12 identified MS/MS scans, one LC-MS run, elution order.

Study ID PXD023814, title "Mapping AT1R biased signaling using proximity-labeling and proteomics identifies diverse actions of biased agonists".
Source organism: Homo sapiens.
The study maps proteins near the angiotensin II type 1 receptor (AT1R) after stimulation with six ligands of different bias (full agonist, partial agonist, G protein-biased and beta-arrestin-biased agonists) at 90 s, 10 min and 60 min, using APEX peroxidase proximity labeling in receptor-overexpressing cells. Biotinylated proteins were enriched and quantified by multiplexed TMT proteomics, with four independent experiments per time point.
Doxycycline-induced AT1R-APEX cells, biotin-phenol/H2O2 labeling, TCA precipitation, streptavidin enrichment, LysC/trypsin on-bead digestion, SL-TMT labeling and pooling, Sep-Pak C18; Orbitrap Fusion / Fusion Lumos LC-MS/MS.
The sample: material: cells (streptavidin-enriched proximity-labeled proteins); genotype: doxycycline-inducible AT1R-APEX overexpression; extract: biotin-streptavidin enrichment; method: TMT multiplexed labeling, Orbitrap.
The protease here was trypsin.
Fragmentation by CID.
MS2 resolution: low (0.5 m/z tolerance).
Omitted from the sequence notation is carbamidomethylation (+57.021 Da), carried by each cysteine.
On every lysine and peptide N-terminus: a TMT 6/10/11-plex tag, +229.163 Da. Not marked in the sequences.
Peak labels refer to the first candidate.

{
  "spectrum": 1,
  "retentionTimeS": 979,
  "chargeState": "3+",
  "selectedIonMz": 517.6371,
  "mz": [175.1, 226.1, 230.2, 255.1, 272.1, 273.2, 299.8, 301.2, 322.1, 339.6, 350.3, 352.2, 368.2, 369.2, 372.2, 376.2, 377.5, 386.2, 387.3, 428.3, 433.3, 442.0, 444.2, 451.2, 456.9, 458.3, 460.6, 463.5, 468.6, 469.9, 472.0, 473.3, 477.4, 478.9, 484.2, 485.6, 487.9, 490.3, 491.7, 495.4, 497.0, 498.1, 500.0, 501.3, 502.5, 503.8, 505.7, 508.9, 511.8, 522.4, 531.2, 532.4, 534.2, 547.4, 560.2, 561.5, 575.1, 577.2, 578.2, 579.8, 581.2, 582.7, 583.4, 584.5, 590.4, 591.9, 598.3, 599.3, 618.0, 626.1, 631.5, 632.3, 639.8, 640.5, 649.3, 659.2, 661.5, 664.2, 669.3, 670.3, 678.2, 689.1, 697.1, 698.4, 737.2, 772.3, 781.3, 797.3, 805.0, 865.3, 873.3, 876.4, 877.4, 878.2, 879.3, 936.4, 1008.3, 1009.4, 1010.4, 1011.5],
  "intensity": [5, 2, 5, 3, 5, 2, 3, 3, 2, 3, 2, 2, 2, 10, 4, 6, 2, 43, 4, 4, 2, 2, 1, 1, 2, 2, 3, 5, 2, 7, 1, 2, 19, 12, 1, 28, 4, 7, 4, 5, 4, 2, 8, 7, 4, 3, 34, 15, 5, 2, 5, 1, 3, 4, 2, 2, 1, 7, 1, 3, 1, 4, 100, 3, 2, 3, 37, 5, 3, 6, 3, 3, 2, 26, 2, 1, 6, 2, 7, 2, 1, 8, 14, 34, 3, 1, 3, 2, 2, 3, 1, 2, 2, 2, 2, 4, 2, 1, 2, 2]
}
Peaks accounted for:
y1 175.1
y2 272.1
y3 386.2
y4 501.3
y5 598.3
b1 301.2
b2 372.2
b3 485.6
b5 669.3
b9^2 583.4
b10^2 640.5
y3-NH3 or y6-NH3^2 369.2
y8^2 or b7^2 477.4
y3 iso1 387.3
y5 iso1 599.3
b5 iso1 670.3
Possible sequences:
1. AAIIAQRPDNPR (0.99)
Modified residues: only the fixed ones; Theoretical neutral mass: 1549.8892 Da; Bond coverage: 9 of 11; Neutral mass: 1549.889 Da; Specificity: one end was not made by the enzyme; Residues the ladder does not order: I4-A5, Q6-R7

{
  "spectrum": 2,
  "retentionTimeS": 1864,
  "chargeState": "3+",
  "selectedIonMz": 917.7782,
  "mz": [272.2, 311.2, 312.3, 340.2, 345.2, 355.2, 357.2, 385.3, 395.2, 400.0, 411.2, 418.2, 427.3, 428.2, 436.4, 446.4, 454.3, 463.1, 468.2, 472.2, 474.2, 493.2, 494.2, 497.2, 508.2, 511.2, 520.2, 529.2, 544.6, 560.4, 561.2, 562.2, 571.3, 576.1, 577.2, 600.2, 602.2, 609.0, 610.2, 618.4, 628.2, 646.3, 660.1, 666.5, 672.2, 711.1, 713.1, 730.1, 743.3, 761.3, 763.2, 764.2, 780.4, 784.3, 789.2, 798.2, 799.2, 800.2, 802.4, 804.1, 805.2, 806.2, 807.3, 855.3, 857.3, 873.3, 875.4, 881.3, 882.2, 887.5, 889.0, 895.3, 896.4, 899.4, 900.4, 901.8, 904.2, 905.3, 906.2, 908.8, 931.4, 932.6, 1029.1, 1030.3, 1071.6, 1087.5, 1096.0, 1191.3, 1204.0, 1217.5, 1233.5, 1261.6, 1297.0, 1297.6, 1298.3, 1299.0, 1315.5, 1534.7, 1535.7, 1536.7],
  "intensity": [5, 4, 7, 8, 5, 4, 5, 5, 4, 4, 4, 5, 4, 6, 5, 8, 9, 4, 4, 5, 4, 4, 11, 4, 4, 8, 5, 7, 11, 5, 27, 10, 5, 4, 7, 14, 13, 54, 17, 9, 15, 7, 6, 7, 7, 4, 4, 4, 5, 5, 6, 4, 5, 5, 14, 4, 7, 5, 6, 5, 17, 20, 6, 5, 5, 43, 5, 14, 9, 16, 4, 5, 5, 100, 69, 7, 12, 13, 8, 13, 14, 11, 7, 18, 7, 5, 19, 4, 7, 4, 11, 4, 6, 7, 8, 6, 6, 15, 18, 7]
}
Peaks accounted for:
y3 577.2
y6 931.4
y7^2 544.6
y8^2 609.0
y11^2 780.4
y17^2 1096.0
b1 345.2
b3 561.2
b5 789.2
b9 1191.3
b12 1534.7
b2-H2O 428.2
b2 or y2-NH3 446.4
b3 iso1 562.2
b12 iso1 1535.7
Possible sequences:
1. DTDVEEGSEVEDERPAWNSK picked at isotope +1 (0.98)
Modified residues: only the fixed ones; Theoretical neutral mass: 2749.3084 Da; Bond coverage: 8 of 19; Neutral mass: 2750.313 Da (M+1 peak); Residues the ladder does not order: T2-D3, V4-E5, E6-E9, V10-D12, P15-W17, N18-K20

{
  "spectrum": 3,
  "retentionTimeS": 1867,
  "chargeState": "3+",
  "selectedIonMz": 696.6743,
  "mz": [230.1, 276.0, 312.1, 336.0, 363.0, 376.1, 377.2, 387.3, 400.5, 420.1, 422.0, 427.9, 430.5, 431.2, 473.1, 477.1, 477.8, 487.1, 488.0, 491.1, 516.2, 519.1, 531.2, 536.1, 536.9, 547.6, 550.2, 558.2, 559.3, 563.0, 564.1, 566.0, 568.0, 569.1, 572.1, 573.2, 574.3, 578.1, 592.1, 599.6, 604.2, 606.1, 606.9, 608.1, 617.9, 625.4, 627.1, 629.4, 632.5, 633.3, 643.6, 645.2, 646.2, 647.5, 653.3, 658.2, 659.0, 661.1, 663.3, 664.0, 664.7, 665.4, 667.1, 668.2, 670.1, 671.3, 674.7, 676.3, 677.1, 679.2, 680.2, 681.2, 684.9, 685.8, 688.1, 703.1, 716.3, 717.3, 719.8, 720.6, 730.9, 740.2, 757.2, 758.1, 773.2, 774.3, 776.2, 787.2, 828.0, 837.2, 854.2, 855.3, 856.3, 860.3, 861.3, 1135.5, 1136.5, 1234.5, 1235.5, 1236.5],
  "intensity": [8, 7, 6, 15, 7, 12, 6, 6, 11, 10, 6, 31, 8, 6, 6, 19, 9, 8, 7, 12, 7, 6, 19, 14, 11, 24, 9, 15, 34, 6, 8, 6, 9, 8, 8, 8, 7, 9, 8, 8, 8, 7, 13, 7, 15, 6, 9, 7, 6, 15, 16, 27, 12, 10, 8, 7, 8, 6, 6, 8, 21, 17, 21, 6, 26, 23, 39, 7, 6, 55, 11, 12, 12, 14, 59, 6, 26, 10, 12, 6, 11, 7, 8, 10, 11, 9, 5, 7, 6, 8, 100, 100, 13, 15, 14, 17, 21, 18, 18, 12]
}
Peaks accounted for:
y2 312.1
y4 573.2
y5 670.1
y7 854.2
y7^2 427.9
y8^2 477.1
y11^2 658.2
b3 487.1
b4 558.2
b5 645.2
b6 716.3
b7 773.2
b8 860.3
b10 1135.5
b10^2 568.0
b11 1234.5
b11^2 617.9
b14^2 758.1
y6-NH3 740.2
b10-H2O^2 559.3
b5 iso1 646.2
b6 iso1 717.3
Possible sequences:
1. VASASAGSCDVPSPFNHR (0.99)
Modified residues: only the fixed ones; Theoretical neutral mass: 2087.0057 Da; Bond coverage: 11 of 17; Neutral mass: 2087.001 Da; Residues the ladder does not order: V1-S3, C9-D10, P12-S13, F15-N16, H17-R18

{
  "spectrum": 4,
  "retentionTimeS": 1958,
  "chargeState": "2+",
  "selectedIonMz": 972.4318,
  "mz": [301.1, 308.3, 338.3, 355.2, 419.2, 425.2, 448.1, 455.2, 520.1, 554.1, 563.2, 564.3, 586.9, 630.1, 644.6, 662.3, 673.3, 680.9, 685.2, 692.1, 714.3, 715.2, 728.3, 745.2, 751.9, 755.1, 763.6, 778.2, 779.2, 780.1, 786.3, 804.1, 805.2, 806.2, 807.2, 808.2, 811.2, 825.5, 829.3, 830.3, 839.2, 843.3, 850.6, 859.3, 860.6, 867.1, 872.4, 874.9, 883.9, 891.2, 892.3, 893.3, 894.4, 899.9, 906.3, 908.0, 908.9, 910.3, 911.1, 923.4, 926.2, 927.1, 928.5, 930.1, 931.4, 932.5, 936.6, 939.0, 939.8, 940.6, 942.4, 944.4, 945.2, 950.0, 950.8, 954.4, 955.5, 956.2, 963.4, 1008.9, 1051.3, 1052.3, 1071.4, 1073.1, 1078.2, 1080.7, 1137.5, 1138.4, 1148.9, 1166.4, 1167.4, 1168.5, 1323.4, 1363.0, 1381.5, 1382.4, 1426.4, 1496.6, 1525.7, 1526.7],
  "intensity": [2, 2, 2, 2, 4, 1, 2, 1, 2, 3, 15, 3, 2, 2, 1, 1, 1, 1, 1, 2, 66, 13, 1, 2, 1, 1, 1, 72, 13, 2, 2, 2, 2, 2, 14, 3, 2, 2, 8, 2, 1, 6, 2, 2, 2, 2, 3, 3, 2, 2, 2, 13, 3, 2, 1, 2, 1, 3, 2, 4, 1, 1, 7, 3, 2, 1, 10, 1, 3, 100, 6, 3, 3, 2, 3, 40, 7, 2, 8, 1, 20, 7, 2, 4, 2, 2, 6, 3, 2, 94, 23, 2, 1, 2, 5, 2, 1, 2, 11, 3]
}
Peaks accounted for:
y3 419.2
y6 778.2
y7 893.3
y9 1137.5
y11 1381.5
b3 563.2
b4 692.1
b5 807.2
b6 936.6
b7 1051.3
b8 1166.4
b11 1525.7
p-H2O^2 963.4
b3 iso1 564.3
b5 iso1 808.2
y7 iso1 894.4
b7 iso1 1052.3
b8 iso1 1167.4
y11 iso1 1382.4
b11 iso1 1526.7
Possible sequences:
1. AFDEDEDDPYVPM[Oxidation]R (0.99)
Modified residues: oxidation on M13; Theoretical neutral mass: 1942.8458 Da; Bond coverage: 7 of 13; Neutral mass: 1942.849 Da; Residues the ladder does not order: A1-D3, P9-V11, P12-R14

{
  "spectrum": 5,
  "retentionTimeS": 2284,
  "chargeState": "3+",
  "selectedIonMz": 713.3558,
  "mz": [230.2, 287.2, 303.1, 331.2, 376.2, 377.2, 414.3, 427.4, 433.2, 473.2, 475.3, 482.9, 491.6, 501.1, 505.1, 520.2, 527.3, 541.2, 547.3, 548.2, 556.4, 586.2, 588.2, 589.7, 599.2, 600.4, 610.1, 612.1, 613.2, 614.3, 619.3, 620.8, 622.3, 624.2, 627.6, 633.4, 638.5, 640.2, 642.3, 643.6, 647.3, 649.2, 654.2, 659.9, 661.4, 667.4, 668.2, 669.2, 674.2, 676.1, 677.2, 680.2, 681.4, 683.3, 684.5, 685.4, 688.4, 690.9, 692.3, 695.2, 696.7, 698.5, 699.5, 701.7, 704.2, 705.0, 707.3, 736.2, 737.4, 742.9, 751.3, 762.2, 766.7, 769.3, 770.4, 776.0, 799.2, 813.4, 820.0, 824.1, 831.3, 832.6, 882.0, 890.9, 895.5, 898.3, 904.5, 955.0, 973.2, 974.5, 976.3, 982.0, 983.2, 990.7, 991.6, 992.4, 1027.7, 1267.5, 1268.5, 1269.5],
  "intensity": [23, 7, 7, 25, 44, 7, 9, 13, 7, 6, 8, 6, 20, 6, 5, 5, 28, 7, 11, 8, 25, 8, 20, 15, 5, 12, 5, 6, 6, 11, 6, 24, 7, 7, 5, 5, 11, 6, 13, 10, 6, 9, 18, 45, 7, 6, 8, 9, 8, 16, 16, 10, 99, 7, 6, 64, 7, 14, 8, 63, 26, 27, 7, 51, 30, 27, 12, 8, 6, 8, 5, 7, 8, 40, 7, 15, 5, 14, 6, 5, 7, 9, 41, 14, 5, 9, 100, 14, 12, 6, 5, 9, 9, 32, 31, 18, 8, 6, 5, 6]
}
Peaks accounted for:
y1 376.2
y3 588.2
y5 831.3
y6^2 491.6
y7^2 556.4
y8^2 620.8
y9^2 685.4
y10^2 742.9
y11^2 799.2
y13^2 904.5
b1 331.2
b3 541.2
b5 769.3
b6 898.3
b11^2 776.0
b13^2 882.0
y2-H2O 473.2
y5-H2O 813.4
y7-H2O^2 547.3
a1 303.1
b4 or b9^2 654.2
p-H2O^3 707.3
y1 iso1 377.2
b5 iso1 770.4
Possible sequences:
1. TPLLDEEEEENPDK with a sodium ion in place of a proton (+21.982 Da); the site is not settled (0.90)
Neutral mass: 2137.046 Da

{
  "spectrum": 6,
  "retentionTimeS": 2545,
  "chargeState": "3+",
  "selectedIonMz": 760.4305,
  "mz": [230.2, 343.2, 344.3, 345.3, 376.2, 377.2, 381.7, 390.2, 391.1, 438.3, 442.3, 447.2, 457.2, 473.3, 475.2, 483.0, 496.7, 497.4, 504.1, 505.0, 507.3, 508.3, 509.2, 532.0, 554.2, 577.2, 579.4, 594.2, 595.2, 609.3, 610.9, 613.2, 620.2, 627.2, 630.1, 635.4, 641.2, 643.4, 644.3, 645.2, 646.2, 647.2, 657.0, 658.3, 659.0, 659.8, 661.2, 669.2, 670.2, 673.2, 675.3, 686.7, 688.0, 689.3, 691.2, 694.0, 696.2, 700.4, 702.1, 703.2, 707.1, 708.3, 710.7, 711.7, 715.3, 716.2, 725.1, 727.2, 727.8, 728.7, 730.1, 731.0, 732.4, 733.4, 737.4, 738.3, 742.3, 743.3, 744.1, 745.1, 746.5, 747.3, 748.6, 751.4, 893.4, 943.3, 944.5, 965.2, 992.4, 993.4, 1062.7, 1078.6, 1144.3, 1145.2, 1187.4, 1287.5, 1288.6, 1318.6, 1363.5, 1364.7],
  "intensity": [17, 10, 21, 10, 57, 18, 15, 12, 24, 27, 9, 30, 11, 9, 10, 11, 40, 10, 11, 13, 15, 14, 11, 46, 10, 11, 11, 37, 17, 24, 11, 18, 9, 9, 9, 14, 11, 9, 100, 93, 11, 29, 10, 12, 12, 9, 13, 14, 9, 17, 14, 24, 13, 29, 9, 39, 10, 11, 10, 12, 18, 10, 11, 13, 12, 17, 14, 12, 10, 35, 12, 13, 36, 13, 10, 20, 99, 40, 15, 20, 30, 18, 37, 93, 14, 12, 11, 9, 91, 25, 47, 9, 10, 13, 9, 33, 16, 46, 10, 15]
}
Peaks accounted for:
y1 376.2
y2 504.1
y7 965.2
y8^2 532.0
y10 1287.5
y10^2 644.3
y11^2 694.0
b1 344.3
b2 457.2
b3 594.2
b6 893.4
b6^2 447.2
b7 992.4
b7^2 496.7
b9^2 609.3
b12^2 745.1
b3-NH3 577.2
b4-H2O 675.3
y1 iso1 377.2
b3 iso1 595.2
b7 iso1 993.4
y10 iso1 1288.6
Possible sequences:
1. NIHVSLVPQPSSTGEQK (0.99)
Modified residues: only the fixed ones; Theoretical neutral mass: 2278.2687 Da; Bond coverage: 10 of 16; Neutral mass: 2278.270 Da; Specificity: one end was not made by the enzyme; Residues the ladder does not order: V4-L6, P8-Q9, T13-E15

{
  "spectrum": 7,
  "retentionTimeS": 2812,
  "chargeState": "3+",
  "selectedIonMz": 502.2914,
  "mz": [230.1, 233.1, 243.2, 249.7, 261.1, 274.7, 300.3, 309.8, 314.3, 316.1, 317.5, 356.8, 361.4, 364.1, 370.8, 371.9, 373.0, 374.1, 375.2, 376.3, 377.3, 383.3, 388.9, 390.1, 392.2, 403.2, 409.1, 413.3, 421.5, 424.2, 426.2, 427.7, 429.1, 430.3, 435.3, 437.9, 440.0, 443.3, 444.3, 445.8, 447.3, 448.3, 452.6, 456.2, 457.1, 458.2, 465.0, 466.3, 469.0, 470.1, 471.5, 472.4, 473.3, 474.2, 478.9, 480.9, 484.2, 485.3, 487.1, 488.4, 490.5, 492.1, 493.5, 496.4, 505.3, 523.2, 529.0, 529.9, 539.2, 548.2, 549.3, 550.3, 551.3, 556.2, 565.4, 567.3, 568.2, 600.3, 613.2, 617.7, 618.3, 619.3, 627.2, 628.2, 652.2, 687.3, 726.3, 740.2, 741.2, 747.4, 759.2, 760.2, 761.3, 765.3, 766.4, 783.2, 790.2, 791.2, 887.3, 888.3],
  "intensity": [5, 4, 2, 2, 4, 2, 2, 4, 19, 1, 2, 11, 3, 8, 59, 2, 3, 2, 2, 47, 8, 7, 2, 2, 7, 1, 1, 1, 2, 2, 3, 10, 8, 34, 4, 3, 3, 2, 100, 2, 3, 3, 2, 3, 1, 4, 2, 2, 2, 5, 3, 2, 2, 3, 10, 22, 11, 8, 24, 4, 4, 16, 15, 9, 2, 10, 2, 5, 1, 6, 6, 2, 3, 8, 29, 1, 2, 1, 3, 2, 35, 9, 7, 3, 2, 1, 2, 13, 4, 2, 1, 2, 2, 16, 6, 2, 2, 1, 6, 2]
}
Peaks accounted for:
y1 376.3
y3 618.3
y4 765.3
y4^2 383.3
b3 627.2
b3^2 314.3
b4 740.2
b4^2 370.8
b5 887.3
b5^2 444.3
b7^2 565.4
y2-H2O 487.1
a2 470.1
p-H2O^3 496.4
y1 iso1 377.3
y3 iso1 619.3
b3 iso1 628.2
b4 iso1 741.2
y4 iso1 766.4
b5 iso1 888.3
Possible sequences:
1. MHELFLEK (0.99)
Modified residues: only the fixed ones; Theoretical neutral mass: 1503.8525 Da; Bond coverage: 4 of 7; Neutral mass: 1503.852 Da; Specificity: one end was not made by the enzyme; Residues the ladder does not order: M1-E3, L6-E7

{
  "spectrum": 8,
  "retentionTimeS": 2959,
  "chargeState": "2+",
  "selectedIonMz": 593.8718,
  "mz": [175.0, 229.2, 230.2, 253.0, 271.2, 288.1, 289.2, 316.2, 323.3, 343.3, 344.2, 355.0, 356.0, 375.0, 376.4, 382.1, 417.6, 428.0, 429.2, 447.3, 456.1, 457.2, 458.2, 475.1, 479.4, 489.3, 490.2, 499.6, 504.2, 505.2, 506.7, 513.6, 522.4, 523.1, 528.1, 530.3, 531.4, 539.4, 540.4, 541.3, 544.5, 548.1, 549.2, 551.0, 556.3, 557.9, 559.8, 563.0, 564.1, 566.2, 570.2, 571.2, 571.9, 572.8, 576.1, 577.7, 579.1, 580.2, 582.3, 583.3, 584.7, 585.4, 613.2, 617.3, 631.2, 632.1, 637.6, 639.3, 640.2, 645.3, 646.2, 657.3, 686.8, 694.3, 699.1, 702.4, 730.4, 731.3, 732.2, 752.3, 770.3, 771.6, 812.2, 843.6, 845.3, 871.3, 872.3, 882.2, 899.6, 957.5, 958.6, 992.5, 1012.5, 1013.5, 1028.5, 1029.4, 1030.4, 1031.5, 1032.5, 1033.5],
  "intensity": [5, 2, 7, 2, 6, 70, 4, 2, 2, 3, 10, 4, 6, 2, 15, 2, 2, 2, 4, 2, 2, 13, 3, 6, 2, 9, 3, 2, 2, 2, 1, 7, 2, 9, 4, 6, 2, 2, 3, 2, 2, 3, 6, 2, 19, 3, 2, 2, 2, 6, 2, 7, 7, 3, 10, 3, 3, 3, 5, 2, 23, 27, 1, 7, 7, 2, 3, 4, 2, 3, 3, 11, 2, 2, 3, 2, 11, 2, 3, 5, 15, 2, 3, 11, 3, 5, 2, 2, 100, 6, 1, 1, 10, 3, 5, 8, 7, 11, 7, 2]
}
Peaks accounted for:
y1 175.0
y2 288.1
y4 530.3
y5 631.2
y6 730.4
y7 843.6
b1 344.2
b2 457.2
b3 556.3
b4 657.3
b5 770.3
b6 899.6
b7 1012.5
y2-NH3 271.2
b4-H2O 639.3
a2 429.2
p-H2O^2 584.7
b2 iso1 458.2
y4 iso1 531.4
y5 iso1 632.1
y6 iso1 731.3
b7 iso1 1013.5
Possible sequences:
1. NLVTLELR (0.99)
Modified residues: only the fixed ones; Theoretical neutral mass: 1185.7284 Da; Bond coverage: 7 of 7; Neutral mass: 1185.729 Da; Specificity: one end was not made by the enzyme; Residues the ladder does not order: none

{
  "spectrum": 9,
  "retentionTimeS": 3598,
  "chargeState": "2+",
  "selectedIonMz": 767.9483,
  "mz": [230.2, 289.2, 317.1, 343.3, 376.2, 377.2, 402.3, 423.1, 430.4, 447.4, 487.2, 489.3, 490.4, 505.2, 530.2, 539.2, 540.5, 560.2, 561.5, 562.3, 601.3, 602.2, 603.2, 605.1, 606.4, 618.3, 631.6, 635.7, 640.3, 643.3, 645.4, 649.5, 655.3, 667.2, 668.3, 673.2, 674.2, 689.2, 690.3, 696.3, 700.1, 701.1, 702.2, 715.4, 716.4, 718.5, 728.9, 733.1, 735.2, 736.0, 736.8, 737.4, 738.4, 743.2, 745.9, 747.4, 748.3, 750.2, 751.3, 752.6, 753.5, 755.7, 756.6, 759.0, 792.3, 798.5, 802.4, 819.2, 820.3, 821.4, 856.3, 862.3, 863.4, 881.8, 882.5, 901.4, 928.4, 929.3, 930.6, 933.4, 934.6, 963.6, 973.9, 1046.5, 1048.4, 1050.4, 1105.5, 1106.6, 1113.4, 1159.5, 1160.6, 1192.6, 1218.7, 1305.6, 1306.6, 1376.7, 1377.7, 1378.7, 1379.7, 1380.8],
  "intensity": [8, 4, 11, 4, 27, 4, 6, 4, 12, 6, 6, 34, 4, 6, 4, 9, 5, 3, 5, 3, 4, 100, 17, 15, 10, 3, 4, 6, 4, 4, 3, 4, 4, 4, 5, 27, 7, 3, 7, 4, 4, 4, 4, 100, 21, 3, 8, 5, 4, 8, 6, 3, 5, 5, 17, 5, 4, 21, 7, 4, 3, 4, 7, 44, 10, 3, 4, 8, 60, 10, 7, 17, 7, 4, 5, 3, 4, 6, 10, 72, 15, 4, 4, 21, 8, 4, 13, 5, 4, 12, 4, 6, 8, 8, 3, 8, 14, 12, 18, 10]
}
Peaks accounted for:
y1 376.2
y2 489.3
y3 618.3
y4 715.4
y5 862.3
y6 933.4
y7 1048.4
y8 1105.5
y9 1218.7
b1 317.1
b2 430.4
b3 487.2
b4 602.2
b5 673.2
b6 820.3
b8 1046.5
b9 1159.5
b5-H2O 655.3
b6-H2O 802.4
a1 289.2
a2 402.3
a6 792.3
p-H2O^2 759.0
y1 iso1 377.2
y2 iso1 490.4
b4 iso1 603.2
b5 iso1 674.2
y4 iso1 716.4
b6 iso1 821.4
y5 iso1 863.4
y6 iso1 934.6
y8 iso1 1106.6
b9 iso1 1160.6
Possible sequences:
1. SLGDAFPELK (0.99)
Modified residues: only the fixed ones; Theoretical neutral mass: 1533.8808 Da; Bond coverage: 9 of 9; Neutral mass: 1533.882 Da; Specificity: one end was not made by the enzyme; Residues the ladder does not order: none

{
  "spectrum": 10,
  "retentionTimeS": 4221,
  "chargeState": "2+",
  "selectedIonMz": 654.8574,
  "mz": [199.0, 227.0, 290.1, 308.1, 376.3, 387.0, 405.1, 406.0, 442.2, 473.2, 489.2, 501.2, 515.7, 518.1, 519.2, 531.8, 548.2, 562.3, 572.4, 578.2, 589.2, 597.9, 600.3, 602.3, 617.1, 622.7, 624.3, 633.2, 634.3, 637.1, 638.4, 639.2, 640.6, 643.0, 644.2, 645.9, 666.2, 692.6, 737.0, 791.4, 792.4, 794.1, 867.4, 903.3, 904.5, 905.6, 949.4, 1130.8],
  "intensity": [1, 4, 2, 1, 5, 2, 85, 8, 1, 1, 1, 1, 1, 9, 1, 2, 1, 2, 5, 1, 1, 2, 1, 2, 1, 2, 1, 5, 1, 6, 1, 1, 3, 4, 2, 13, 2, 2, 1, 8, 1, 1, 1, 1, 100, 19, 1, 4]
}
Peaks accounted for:
y3 405.1
y4 518.1
b5 791.4
b6 904.5
y2-H2O 290.1
y3-H2O 387.0
p-H2O^2 645.9
y3 iso1 406.0
y4 iso1 519.2
b5 iso1 792.4
b6 iso1 905.6
Possible sequences:
1. VITTFLPEC (0.99)
Modified residues: only the fixed ones; Theoretical neutral mass: 1307.6998 Da; Bond coverage: 2 of 8; Neutral mass: 1307.700 Da; Specificity: one end was not made by the enzyme; Residues the ladder does not order: V1-F5, P7-C9

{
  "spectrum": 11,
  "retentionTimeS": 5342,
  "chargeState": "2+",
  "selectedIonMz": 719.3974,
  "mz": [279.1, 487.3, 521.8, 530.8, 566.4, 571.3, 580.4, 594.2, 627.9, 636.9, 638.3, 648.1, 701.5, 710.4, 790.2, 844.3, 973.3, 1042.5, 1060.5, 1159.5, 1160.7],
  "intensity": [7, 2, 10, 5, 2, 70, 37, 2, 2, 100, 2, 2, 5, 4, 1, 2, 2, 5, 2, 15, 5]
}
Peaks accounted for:
y2 279.1
y5 594.2
b4 648.1
b6 844.3
b7 973.3
b8 1060.5
b9 1159.5
b8-H2O 1042.5
p-H2O^2 710.4
b9 iso1 1160.7
Possible sequences:
1. MLSSPVESVLF (0.90)
Modified residues: only the fixed ones; Theoretical neutral mass: 1436.7788 Da; Bond coverage: 5 of 10; Neutral mass: 1436.780 Da; Specificity: one end was not made by the enzyme; Residues the ladder does not order: M1-S4, P5-V6, L10-F11

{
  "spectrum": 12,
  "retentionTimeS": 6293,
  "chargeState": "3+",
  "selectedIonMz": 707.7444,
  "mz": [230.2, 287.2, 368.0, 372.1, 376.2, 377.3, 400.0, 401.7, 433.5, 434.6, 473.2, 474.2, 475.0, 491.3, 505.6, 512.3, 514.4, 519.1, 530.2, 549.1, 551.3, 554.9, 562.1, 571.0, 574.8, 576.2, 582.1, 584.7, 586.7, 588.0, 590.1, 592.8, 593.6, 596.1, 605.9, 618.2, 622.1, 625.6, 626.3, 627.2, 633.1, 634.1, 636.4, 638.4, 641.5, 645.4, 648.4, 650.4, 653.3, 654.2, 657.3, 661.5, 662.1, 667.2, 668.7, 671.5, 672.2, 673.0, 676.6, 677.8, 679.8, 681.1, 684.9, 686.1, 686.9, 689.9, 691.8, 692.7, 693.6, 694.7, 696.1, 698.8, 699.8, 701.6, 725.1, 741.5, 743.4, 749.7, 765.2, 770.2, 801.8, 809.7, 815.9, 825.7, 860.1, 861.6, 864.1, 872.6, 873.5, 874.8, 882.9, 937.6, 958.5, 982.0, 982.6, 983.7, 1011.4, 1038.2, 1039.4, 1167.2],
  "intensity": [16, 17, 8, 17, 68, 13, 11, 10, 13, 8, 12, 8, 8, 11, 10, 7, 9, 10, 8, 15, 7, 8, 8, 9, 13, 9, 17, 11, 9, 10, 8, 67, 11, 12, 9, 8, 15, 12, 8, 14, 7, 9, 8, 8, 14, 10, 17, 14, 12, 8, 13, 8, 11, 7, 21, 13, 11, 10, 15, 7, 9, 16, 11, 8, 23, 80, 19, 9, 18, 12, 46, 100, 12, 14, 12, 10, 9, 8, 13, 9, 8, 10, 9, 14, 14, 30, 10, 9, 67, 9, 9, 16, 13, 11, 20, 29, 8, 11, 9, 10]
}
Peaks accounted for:
y1 376.2
y2 491.3
y4 743.4
y6 958.5
y8^2 592.8
y9^2 657.3
y13^2 861.6
b1 287.2
b7 937.6
b11^2 689.9
b14^2 873.5
y1 iso1 377.3
Possible sequences:
1. GLPVLVELLQSETDK + a sodium ion in place of a proton (+21.982 Da) (site open) (0.90)
Neutral mass: 2120.211 Da